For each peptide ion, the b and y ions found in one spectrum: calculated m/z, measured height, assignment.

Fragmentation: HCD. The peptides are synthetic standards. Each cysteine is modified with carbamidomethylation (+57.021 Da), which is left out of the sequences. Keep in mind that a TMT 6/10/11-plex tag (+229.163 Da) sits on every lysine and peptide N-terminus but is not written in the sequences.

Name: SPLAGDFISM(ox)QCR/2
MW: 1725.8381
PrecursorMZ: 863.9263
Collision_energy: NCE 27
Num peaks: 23
175.119 10 y1
317.202 100 b1
335.150 3 y2
463.208 4 y3
527.339 16 b3
598.376 20 b4
610.244 2 y4
655.398 4 b5
697.276 6 y5
705.829 14 y12++
770.425 53 b6
917.493 11 b7
957.428 26 y7
1030.577 14 b8
1072.455 2 y8
1117.609 6 b9
1129.476 8 y9
1200.514 5 y10
1264.645 1 b10
1313.598 2 y11
1392.703 2 b11
1410.650 23 y12
1552.734 1 b12

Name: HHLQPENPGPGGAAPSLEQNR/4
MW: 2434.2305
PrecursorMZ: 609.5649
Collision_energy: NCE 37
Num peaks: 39
175.119 6 y1
252.648 1 b2++
289.162 2 y2
309.190 2 b3++
362.528 2 b7+++
367.229 5 b1
373.219 16 b4++
394.879 1 b8+++
413.886 8 b9+++
417.220 10 y3
422.220 30 y7++
446.237 4 b10+++
457.738 2 y8++
465.244 5 b11+++
486.267 10 b6++
504.288 11 b2
543.288 80 b7++
546.263 13 y4
591.815 5 b8++
598.805 2 y12++
617.372 15 b3
620.325 57 b9++
659.347 13 y5
697.362 5 b11++
725.873 17 b12++
745.431 48 b4
746.379 30 y6
761.392 8 b13++
796.910 2 b14++
843.432 100 y7
845.437 6 b15++
914.469 11 y8
971.526 5 b6
985.506 3 y9
1042.528 4 y10
1085.569 19 b7
1099.549 6 y11
1196.602 3 y12
1239.643 3 b9

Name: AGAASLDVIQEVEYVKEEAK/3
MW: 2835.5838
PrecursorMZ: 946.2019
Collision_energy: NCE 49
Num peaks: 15
301.207 22 b1
358.229 23 b2
376.276 11 y1
429.266 32 b3
447.313 8 y2
500.303 31 b4
576.355 5 y3
587.335 36 b5
700.419 5 b6
705.398 4 y4
815.446 100 b7
914.514 20 b8
1027.599 6 b9
1062.656 2 y5
1284.700 2 b11

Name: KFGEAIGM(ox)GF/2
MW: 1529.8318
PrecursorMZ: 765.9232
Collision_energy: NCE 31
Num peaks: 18
166.086 5 y1
223.108 10 y2
370.143 9 y3
427.165 5 y4
496.302 80 b5++
540.249 3 y5
552.845 83 b6++
581.355 100 b7++
587.428 15 b1
611.286 1 y6
654.873 40 b8++
683.384 18 b9++
791.518 3 b3
920.561 15 b4
991.598 23 b5
1104.682 17 b6
1161.703 10 b7
1308.739 3 b8

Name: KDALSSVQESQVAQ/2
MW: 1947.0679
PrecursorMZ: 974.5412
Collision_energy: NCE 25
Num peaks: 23
147.076 3 y1
218.114 3 y2
317.182 3 y3
445.241 2 y4
532.273 2 y5
580.358 2 b7++
587.428 1 b1
644.387 5 b8++
661.315 1 y6
702.455 7 b2
708.909 15 b9++
752.425 10 b10++
789.374 2 y7
816.454 65 b11++
865.988 100 b12++
886.576 3 b4
901.507 73 b13++
1060.640 1 b6
1159.709 4 b7
1287.767 3 b8
1416.810 3 b9
1503.842 1 b10
1631.901 1 b11

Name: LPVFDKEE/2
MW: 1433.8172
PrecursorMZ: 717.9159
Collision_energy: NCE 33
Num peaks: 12
343.254 100 b1
440.307 2 b2
539.375 5 b3
546.792 8 y7++
579.868 3 b6++
634.361 28 y3
644.389 9 b7++
749.388 7 y4
801.471 13 b5
896.456 10 y5
995.525 3 y6
1092.578 70 y7

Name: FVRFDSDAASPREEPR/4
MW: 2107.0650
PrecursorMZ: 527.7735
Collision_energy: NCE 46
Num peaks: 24
175.119 49 y1
272.172 100 y2
316.708 7 b3++
338.177 2 y9+++
377.239 29 b1
390.242 2 b4++
392.209 3 y6++
401.214 5 y3
447.755 30 b5++
471.244 2 y8++
476.307 17 b2
491.271 5 b6++
506.762 12 y9++
526.946 3 b12+++
530.257 10 y4
548.785 81 b7++
577.952 2 y15+++
584.303 19 b8++
607.792 6 y11++
619.822 10 b9++
663.338 4 b10++
665.305 2 y12++
738.839 2 y13++
1096.562 3 b7

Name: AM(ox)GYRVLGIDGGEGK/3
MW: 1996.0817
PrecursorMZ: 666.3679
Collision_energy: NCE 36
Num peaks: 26
301.207 12 b1
376.276 10 y1
412.718 7 b5++
433.297 36 y2
448.243 3 b2
505.264 2 b3
518.794 1 b7++
547.305 2 b8++
562.340 7 y3
603.847 2 b9++
619.361 11 y4
661.360 56 b10++
668.328 2 b4
676.383 100 y5
689.871 1 b11++
746.920 4 y12++
775.430 30 y13++
782.903 3 b13++
791.410 34 y6
811.414 1 b14++
848.948 3 y14++
904.494 9 y7
961.515 19 y8
1074.599 8 y9
1173.668 6 y10
1321.714 2 b10

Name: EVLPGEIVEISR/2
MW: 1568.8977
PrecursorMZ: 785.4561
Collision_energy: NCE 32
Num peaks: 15
175.119 27 y1
359.213 53 b1
375.235 20 y3
458.281 67 b2
571.365 87 b3
716.430 13 y6
854.482 27 b6
902.494 7 y8
967.566 13 b7
999.547 100 y9
1066.635 7 b8
1112.631 27 y10
1195.677 20 b9
1211.699 27 y11
1395.793 7 b11

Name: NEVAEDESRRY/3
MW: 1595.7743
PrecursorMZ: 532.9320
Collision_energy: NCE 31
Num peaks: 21
182.081 2 y1
291.161 50 y4++
338.182 4 y2
344.213 9 b1
355.683 100 y5++
413.196 41 y6++
473.256 67 b2
477.717 2 y7++
513.236 7 y8++
562.770 20 y9++
572.324 45 b3
581.315 1 y4
627.291 8 y10++
630.307 8 b9++
643.361 34 b4
710.358 3 y5
772.404 22 b5
825.385 2 y6
887.431 49 b6
1016.473 12 b7
1025.465 1 y8